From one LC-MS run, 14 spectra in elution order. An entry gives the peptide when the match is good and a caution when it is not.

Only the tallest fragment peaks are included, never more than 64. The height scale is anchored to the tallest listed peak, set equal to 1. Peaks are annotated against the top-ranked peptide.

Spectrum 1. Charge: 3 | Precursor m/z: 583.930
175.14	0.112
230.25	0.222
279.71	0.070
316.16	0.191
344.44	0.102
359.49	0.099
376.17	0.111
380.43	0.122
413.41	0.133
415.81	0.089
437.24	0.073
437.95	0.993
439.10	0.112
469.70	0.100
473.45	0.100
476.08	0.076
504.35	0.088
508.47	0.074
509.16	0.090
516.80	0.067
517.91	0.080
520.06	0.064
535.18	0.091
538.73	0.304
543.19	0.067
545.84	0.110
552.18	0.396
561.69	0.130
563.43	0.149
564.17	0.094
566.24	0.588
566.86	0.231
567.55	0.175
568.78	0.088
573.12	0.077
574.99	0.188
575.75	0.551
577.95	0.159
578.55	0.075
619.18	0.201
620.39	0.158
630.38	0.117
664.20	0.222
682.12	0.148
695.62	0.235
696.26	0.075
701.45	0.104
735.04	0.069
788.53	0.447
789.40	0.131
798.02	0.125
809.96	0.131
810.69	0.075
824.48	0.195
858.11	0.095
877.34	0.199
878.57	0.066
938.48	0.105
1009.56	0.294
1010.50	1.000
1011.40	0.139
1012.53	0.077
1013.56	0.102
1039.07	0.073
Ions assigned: 175.14 [y1]; 619.18 [y5]; 696.26 [y12++]; 630.38 [b3]; 380.43 [b4++]; 437.95 [b5++]; 473.45 [b6++]; 509.16 [b7++]; 566.24 [b8++]; 695.62 [b10++]; 788.53 [b12++]; 577.95 [precursor-H2O+++]
Best match: (tmt)-ERDEDAADEEADR [99%]
Modifications: a TMT 6/10/11-plex tag on the N-terminus
Source protein: RRP15-like protein (PAPYR_3575, A0ABQ8UQ78)

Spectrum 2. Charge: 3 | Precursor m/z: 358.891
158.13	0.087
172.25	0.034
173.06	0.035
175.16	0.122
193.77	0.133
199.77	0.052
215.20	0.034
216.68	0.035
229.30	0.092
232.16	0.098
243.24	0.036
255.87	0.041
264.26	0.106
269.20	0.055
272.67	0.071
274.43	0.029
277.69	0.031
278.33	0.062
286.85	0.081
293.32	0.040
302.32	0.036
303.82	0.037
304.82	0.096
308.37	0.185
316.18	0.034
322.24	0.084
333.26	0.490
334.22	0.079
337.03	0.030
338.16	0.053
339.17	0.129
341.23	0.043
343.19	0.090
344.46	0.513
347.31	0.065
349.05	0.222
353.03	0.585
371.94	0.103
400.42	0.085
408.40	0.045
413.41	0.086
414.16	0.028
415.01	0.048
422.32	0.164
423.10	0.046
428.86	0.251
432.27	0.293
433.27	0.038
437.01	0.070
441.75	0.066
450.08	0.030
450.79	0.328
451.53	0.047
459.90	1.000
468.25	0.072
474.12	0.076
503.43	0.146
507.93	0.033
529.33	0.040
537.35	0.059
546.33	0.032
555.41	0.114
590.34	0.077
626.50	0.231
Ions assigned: 175.16 [y1]; 232.16 [y2]; 333.26 [y3]; 432.27 [y4]; 216.68 [y4++]; 503.43 [y5]; 590.34 [y6]; 193.77 [b1++]; 322.24 [b4++]; 371.94 [b5++]; 422.32 [b6++]; 450.79 [b7++]; 158.13 [y1-NH3]; 215.20 [y2-NH3]; 316.18 [y3-NH3]; 555.41 [b3-NH3]; 413.41 [b6-H2O++]; 286.85 [b3++ or y6-H2O++]; 353.03 [precursor-H2O+++]; 433.27 [y4 isotope]
Best match: (tmt)-RVSAVTGR [99%]
Modifications: a TMT 6/10/11-plex tag on the N-terminus

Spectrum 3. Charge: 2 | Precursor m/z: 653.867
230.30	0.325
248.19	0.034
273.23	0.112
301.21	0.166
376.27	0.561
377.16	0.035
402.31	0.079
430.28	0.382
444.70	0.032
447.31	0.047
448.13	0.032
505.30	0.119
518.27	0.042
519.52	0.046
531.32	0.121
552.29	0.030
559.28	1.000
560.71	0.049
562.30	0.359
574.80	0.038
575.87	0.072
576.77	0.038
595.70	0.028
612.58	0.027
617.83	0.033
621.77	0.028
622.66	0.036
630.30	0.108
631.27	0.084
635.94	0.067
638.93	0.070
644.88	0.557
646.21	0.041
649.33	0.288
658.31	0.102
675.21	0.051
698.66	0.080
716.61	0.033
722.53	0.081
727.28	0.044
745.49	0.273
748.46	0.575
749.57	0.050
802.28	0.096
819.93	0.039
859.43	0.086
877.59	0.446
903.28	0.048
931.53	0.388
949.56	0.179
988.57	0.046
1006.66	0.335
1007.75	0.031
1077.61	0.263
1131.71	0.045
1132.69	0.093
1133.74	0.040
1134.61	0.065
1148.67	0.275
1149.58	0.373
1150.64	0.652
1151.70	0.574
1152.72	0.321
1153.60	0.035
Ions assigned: 376.27 [y1]; 505.30 [y2]; 562.30 [y3]; 649.33 [y4]; 748.46 [y5]; 877.59 [y6]; 1006.66 [y7]; 301.21 [b1]; 430.28 [b2]; 559.28 [b3]; 658.31 [b4]; 745.49 [b5]; 802.28 [b6]; 931.53 [b7]; 859.43 [y6-H2O]; 988.57 [y7-H2O]; 273.23 [a1]; 402.31 [a2]; 531.32 [a3]; 630.30 [a4]; 644.88 [precursor-H2O++]; 377.16 [y1 isotope]; 749.57 [y5 isotope]; 1007.75 [y7 isotope]
Best match: (tmt)-AEEVSGEK(tmt) [99%]
Modifications: a TMT 6/10/11-plex tag on the N-terminus and a TMT 6/10/11-plex tag on K8
Source protein: 14-3-3 protein epsilon (PAPYR_2795, A0ABQ8UP39)

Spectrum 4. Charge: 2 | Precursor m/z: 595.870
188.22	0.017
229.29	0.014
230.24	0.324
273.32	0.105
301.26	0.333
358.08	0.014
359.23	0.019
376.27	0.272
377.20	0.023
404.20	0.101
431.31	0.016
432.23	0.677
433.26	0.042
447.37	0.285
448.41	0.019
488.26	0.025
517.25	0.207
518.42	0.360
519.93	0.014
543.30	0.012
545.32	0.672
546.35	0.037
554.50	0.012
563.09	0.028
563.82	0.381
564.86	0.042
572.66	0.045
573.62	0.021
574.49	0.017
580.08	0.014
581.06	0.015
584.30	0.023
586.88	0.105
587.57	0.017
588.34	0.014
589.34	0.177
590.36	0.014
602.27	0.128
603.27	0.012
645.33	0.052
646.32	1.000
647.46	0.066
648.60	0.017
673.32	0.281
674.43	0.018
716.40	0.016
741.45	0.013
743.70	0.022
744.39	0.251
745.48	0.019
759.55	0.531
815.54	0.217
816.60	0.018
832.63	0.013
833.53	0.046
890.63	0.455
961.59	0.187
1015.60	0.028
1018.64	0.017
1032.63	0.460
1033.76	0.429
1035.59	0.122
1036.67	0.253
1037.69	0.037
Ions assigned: 376.27 [y1]; 447.37 [y2]; 518.42 [y3]; 589.34 [y4]; 646.32 [y5]; 759.55 [y6]; 890.63 [y7]; 301.26 [b1]; 432.23 [b2]; 545.32 [b3]; 602.27 [b4]; 673.32 [b5]; 744.39 [b6]; 815.54 [b7]; 584.30 [b4-H2O]; 273.32 [a1]; 404.20 [a2]; 517.25 [a3]; 645.33 [a5]; 586.88 [precursor-H2O++]; 377.20 [y1 isotope]; 433.26 [b2 isotope]; 448.41 [y2 isotope]; 546.35 [b3 isotope]; 590.36 [y4 isotope]; 603.27 [b4 isotope]; 647.46 [y5 isotope]; 674.43 [b5 isotope]; 745.48 [b6 isotope]; 816.60 [b7 isotope]
Best match: (tmt)-AMIGAAAK(tmt) [99%]
Modifications: a TMT 6/10/11-plex tag on the N-terminus and a TMT 6/10/11-plex tag on K8
Source protein: Lysophosphatidylcholine acyltransferase 2 (PAPYR_711, A0ABQ8UU98)

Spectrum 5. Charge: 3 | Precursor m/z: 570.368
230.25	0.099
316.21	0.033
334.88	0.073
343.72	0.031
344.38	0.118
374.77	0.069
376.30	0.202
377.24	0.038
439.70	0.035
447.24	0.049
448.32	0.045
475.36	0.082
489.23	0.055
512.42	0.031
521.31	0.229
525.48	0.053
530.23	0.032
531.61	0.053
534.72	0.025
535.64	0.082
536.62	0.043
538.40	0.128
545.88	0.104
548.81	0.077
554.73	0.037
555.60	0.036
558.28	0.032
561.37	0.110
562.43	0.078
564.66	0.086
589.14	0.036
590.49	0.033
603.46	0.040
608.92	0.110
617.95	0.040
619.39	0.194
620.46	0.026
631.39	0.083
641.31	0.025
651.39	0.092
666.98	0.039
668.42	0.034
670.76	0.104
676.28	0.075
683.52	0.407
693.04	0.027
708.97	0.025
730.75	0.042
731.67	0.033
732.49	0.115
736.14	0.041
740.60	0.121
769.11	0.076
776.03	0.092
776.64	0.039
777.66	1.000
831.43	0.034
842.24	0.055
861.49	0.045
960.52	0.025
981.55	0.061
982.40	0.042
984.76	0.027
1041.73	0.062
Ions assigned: 376.30 [y1]; 475.36 [y2]; 619.39 [y4]; 732.49 [y5]; 1041.73 [y8]; 521.31 [y8++]; 683.52 [y11++]; 344.38 [b1]; 668.42 [b4]; 545.88 [b8++]; 617.95 [b10++]; 651.39 [b4-NH3]; 861.49 [b6-NH3]; 608.92 [b10-H2O++]; 316.21 [a1]; 564.66 [precursor-H2O+++]; 377.24 [y1 isotope]; 620.46 [y4 isotope]
Best match: (tmt)-NPARPLVIGSVK(tmt) [99%]
Modifications: a TMT 6/10/11-plex tag on the N-terminus and a TMT 6/10/11-plex tag on K12
Source protein: Highly reducing polyketide synthase sdnO (PAPYR_8743, A0ABQ8UFG9)

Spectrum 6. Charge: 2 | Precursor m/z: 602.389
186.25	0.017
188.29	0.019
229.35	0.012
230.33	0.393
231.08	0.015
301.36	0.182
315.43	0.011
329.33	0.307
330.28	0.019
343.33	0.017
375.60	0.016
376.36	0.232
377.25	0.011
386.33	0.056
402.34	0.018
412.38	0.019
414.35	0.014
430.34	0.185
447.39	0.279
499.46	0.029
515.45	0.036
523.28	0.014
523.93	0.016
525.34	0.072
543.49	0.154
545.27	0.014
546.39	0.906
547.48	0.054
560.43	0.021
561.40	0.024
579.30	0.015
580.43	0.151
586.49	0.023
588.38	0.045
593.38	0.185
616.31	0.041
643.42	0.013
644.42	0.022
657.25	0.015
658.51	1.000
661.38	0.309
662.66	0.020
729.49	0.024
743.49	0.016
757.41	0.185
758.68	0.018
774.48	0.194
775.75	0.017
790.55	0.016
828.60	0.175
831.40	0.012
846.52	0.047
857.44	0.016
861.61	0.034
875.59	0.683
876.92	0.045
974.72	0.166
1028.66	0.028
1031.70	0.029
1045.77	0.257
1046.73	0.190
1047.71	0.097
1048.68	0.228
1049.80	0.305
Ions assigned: 376.36 [y1]; 861.61 [y6]; 616.31 [b4]; 729.49 [b5]; 828.60 [b6]; 386.33 [a2]; 593.38 [precursor-H2O++]; 377.25 [y1 isotope]
Best match: (tmt)-IASDLVK(tmt) [65%]; or another sequence or form [35%]

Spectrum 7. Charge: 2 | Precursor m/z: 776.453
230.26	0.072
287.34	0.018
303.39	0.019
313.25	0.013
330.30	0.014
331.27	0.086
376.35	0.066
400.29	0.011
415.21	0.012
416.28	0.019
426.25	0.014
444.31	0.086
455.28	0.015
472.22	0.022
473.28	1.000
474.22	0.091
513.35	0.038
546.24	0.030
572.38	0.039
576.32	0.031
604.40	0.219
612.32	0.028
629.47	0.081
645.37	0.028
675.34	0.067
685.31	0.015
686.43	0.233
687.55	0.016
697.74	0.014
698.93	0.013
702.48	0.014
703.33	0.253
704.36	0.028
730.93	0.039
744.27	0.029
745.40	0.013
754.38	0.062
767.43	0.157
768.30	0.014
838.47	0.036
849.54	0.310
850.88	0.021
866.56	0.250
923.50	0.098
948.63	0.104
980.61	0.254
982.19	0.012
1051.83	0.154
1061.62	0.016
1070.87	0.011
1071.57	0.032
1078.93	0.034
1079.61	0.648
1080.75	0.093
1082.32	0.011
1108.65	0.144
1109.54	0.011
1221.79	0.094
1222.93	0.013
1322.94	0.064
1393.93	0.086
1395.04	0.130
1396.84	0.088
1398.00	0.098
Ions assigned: 376.35 [y1]; 473.28 [y2]; 572.38 [y3]; 629.47 [y4]; 686.43 [y5]; 849.54 [y6]; 948.63 [y7]; 1108.65 [y8]; 1221.79 [y9]; 331.27 [b1]; 444.31 [b2]; 604.40 [b3]; 703.33 [b4]; 866.56 [b5]; 923.50 [b6]; 980.61 [b7]; 1079.61 [b8]; 612.32 [y4-NH3]; 1061.62 [b8-H2O]; 576.32 [a3]; 675.34 [a4]; 838.47 [a5]; 767.43 [precursor-H2O++]; 474.22 [y2 isotope]; 687.55 [y5 isotope]; 704.36 [b4 isotope]; 1080.75 [b8 isotope]; 1109.54 [y8 isotope]; 1222.93 [y9 isotope]
Best match: (tmt)-TLC(cam)VYGGVPK(tmt) [99%]
Modifications: a TMT 6/10/11-plex tag on the N-terminus, carbamidomethylation on C3 and a TMT 6/10/11-plex tag on K10
Source protein: RNA helicase (PAPYR_3459, A0ABQ8UQV3)

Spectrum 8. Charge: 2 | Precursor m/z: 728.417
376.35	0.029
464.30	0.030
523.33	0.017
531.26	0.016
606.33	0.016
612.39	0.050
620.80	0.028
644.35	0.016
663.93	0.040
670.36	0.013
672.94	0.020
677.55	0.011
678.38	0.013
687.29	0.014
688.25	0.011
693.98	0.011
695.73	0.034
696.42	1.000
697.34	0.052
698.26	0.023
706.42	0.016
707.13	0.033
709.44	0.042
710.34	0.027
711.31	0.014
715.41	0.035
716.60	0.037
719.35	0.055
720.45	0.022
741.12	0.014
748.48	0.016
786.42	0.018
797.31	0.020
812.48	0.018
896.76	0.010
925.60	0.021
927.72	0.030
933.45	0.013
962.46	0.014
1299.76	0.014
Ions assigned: 376.35 [y1]; 523.33 [y2]; 670.36 [y3]; 925.60 [y6]; 644.35 [b4]; 715.41 [b5]; 786.42 [b6]; 933.45 [b7]; 719.35 [precursor-H2O++]
Best match: (tmt)-ATELAAM(ox)FK(tmt) [90%]
Modifications: a TMT 6/10/11-plex tag on the N-terminus, oxidation on M7 and a TMT 6/10/11-plex tag on K9
Source protein: N-acylglucosamine 2-epimerase (PAPYR_3440, A0ABQ8UMJ9)

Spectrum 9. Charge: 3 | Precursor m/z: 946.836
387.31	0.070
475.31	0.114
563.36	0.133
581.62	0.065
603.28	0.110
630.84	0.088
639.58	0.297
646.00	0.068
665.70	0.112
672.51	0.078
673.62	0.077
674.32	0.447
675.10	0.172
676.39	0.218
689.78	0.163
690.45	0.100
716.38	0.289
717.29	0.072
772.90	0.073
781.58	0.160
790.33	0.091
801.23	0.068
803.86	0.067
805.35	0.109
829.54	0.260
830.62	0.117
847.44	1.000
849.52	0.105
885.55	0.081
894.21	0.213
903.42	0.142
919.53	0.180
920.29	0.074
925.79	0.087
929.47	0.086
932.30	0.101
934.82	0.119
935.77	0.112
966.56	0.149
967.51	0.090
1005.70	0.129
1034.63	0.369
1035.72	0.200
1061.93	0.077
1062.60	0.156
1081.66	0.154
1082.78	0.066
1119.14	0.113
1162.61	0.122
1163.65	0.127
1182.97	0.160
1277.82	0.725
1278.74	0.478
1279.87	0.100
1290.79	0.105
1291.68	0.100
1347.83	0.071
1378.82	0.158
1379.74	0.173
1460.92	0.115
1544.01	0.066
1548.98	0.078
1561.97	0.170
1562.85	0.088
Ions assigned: 475.31 [y4]; 603.28 [y5]; 716.38 [y6]; 829.54 [y7]; 966.56 [y8]; 1081.66 [y9]; 1277.82 [y11]; 639.58 [y11++]; 1378.82 [y12]; 689.78 [y12++]; 1548.98 [y14]; 903.42 [y16++]; 563.36 [b3]; 676.39 [b4]; 919.53 [b6]; 1034.63 [b7]; 1162.61 [b8]; 1290.79 [b9]; 646.00 [b9++]; 1347.83 [b10]; 674.32 [b10++]; 1460.92 [b11]; 1561.97 [b12]; 781.58 [b12++]; 1005.70 [b16++]; 1061.93 [b17++]; 1182.97 [b19++]; 1163.65 [y10-NH3]; 894.21 [y16-H2O++]; 717.29 [y6 isotope]; 830.62 [y7 isotope]; 967.51 [y8 isotope]; 1035.72 [b7 isotope]; 1082.78 [y9 isotope]; 1278.74 [y11 isotope]; 1291.68 [b9 isotope]; 1562.85 [b12 isotope]
Best match: (tmt)-FSVLNEDQQGLTPVDHLLQTQAR [99%]
Modifications: a TMT 6/10/11-plex tag on the N-terminus
Source protein: Ankyrin repeat protein (PAPYR_10338, A0ABQ8U654)

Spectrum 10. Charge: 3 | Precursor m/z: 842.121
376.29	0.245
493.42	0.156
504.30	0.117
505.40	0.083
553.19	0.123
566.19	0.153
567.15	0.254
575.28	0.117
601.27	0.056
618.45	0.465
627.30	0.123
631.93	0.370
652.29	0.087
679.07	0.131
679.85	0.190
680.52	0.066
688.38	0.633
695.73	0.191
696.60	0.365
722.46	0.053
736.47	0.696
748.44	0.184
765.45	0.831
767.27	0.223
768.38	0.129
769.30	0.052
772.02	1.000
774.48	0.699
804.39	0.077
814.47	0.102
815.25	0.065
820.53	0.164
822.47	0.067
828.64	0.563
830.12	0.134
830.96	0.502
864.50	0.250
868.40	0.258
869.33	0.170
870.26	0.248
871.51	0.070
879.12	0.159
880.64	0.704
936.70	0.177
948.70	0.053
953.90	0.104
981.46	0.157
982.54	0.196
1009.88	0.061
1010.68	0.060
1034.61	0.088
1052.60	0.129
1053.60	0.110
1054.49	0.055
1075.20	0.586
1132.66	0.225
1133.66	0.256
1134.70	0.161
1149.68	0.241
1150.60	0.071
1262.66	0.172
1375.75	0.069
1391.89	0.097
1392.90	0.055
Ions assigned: 376.29 [y1]; 504.30 [y2]; 618.45 [y3]; 765.45 [y4]; 864.50 [y5]; 1034.61 [y7]; 1149.68 [y8]; 804.39 [b6]; 774.48 [b13++]; 830.96 [b14++]; 880.64 [b15++]; 953.90 [b16++]; 1075.20 [b18++]; 748.44 [y4-NH3]; 1132.66 [y8-NH3]; 575.28 [b9++ or y8++]; 631.93 [y9++ or b10++]; 688.38 [b11++ or y10++]; 1262.66 [b10 or y9]; 1150.60 [y8 isotope]
Best match: (tmt)-LGGAM(ox)EDTELIDGLVFNQK(tmt) [99%]
Modifications: a TMT 6/10/11-plex tag on the N-terminus, oxidation on M5 and a TMT 6/10/11-plex tag on K19
Source protein: T-complex protein 1 subunit delta (PAPYR_8727, A0ABQ8UA52)

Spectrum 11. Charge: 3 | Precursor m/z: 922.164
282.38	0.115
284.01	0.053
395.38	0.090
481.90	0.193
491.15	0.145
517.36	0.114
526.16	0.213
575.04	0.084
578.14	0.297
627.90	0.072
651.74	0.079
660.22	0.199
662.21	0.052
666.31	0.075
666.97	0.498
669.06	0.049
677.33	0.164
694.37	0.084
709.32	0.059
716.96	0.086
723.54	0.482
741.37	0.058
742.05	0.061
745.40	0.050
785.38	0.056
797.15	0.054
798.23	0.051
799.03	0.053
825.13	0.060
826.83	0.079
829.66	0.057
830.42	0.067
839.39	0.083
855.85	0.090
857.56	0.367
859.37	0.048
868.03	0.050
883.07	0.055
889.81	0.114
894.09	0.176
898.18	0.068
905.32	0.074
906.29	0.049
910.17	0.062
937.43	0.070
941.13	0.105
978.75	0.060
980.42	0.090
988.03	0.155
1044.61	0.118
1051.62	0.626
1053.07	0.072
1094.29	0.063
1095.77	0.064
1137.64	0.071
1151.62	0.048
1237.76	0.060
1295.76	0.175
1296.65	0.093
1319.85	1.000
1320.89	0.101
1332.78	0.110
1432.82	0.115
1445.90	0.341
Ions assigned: 491.15 [y4]; 578.14 [y5]; 677.33 [y6]; 937.43 [y8]; 1151.62 [y10]; 1319.85 [y12]; 1432.82 [y13]; 716.96 [y13++]; 857.56 [y16++]; 694.37 [b4]; 980.42 [b7]; 1051.62 [b8]; 575.04 [b9++]; 1332.78 [b11]; 666.97 [b11++]; 1445.90 [b12]; 723.54 [b12++]; 988.03 [b17++]; 1044.61 [b18++]; 1094.29 [b19++]; 1137.64 [b20++]; 1295.76 [b23++]; 660.22 [y12++ or y6-NH3]; 1320.89 [y12 isotope]
Best match: (tmt)-FM(ox)VAGQTAPLAIPADVFLVSC(cam)GVR [90%]
Modifications: a TMT 6/10/11-plex tag on the N-terminus, oxidation on M2 and carbamidomethylation on C21
Source protein: Flavo-diiron protein FprA1 (PAPYR_9608, A0ABQ8UF57)

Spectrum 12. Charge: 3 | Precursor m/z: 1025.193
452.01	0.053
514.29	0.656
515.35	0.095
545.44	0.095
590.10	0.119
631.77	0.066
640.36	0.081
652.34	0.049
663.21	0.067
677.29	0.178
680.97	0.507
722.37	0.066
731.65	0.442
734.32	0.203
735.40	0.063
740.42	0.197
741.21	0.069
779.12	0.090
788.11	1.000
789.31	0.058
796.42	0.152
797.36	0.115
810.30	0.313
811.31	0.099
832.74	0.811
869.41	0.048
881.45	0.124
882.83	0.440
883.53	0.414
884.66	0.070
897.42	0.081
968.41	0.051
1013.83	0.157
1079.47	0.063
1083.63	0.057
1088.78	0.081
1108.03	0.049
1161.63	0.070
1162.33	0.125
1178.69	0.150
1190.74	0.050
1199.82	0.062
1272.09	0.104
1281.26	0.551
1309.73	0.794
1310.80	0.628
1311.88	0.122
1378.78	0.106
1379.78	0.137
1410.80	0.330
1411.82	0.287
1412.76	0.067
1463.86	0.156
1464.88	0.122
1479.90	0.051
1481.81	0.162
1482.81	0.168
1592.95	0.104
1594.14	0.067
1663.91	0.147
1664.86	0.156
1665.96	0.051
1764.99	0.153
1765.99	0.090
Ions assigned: 514.29 [y4]; 677.29 [y5]; 734.32 [y6]; 881.45 [y7]; 1083.63 [y9]; 1309.73 [y11]; 1410.80 [y12]; 1481.81 [y13]; 663.21 [b5]; 810.30 [b6]; 1178.69 [b10]; 590.10 [b10++]; 640.36 [b11++]; 1378.78 [b12]; 1479.90 [b13]; 740.42 [b13++]; 1592.95 [b14]; 1663.91 [b15]; 832.74 [b15++]; 1764.99 [b16]; 882.83 [b16++]; 1463.86 [y13-H2O]; 731.65 [b13-H2O++]; 788.11 [b14-H2O++]; 1272.09 [y23++ or b23-H2O++]; 515.35 [y4 isotope]; 735.40 [y6 isotope]; 811.31 [b6 isotope]; 1310.80 [y11 isotope]; 1411.82 [y12 isotope]; 1464.88 [y13-H2O isotope]; 1482.81 [y13 isotope]; 1594.14 [b14 isotope]; 1664.86 [b15 isotope]; 1765.99 [b16 isotope]
Best match: (tmt)-GGGMMFPSLATVTLATPETTFGYPEIR [99%]
Modifications: a TMT 6/10/11-plex tag on the N-terminus
Source protein: Narbonolide/10-deoxymethynolide synthase PikA1 (PAPYR_8948, A0ABQ8U9J5)

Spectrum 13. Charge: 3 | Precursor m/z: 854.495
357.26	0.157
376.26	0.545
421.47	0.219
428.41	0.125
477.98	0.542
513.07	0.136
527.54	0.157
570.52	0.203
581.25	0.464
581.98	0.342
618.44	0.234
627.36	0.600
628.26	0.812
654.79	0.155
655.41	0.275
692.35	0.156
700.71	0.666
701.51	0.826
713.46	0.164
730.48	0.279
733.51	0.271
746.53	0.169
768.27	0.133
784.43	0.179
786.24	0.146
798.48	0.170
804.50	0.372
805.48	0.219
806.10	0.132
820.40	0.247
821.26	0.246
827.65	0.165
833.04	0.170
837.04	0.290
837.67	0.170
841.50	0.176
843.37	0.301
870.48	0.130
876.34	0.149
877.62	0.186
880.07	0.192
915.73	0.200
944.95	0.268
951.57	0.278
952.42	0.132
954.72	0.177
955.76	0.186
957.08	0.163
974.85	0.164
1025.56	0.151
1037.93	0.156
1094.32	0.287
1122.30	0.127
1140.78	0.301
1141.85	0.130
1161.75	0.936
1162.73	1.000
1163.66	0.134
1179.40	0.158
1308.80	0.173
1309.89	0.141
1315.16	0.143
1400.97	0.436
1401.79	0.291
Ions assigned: 376.26 [y1]; 618.44 [y3]; 733.51 [y4]; 804.50 [y5]; 951.57 [y6]; 1161.75 [y8]; 1308.80 [y9]; 974.85 [y16++]; 713.46 [b5]; 784.43 [b6]; 841.50 [b7]; 954.72 [b8]; 477.98 [b8++]; 1025.56 [b9]; 1140.78 [b10]; 627.36 [b11++]; 1400.97 [b12]; 700.71 [b12++]; 806.10 [b14++]; 805.48 [y5 isotope]; 952.42 [y6 isotope]; 1141.85 [b10 isotope]; 1309.89 [y9 isotope]; 1401.79 [b12 isotope]
Best match: (tmt)-VLTAVAGLADLM(ox)PLFADELK(tmt) [99%]
Modifications: a TMT 6/10/11-plex tag on the N-terminus, oxidation on M12 and a TMT 6/10/11-plex tag on K20
Source protein: AP-3 complex subunit delta (PAPYR_1973, A0ABQ9YMM5)

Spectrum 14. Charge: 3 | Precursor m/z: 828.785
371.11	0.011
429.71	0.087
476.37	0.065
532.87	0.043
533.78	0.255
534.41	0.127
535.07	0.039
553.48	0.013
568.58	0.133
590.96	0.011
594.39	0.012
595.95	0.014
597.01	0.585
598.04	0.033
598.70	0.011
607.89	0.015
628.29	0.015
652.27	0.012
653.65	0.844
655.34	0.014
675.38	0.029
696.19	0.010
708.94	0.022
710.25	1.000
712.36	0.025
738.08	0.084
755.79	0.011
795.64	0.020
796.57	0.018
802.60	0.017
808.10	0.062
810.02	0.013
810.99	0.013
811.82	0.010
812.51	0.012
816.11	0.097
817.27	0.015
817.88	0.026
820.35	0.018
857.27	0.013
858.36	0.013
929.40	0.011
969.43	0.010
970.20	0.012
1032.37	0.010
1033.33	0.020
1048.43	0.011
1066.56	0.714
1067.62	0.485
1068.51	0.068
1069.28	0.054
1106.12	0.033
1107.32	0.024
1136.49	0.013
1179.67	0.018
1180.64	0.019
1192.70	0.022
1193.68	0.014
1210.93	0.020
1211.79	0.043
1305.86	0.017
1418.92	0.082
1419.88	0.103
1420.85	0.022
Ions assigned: 1066.56 [y10]; 533.78 [y10++]; 675.38 [y13++]; 532.87 [b7++]; 568.58 [b8++]; 1192.70 [b9]; 597.01 [b9++]; 653.65 [b10++]; 1418.92 [b11]; 710.25 [b11++]; 1067.62 [y10 isotope]; 1193.68 [b9 isotope]
Best match: (tmt)-TTFIQMLAGLLPPDEGAEVPR [90%]
Modifications: a TMT 6/10/11-plex tag on the N-terminus
Source protein: ATP-binding cassette sub-family E member 1 (PAPYR_11696, A0ABQ8U5P2)

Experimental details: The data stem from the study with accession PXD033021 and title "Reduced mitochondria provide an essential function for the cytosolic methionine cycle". The biological material was derived from Paratrimastix pyriformis. Experimental condition: material: cells; tmt channels: differential centrifugation subcellular fractions (LOPIT). Peptides were produced with trypsin as the protease. Instrument: Orbitrap Fusion; fragmentation: CID. Fragment masses are of low resolution, good to about 0.5 m/z.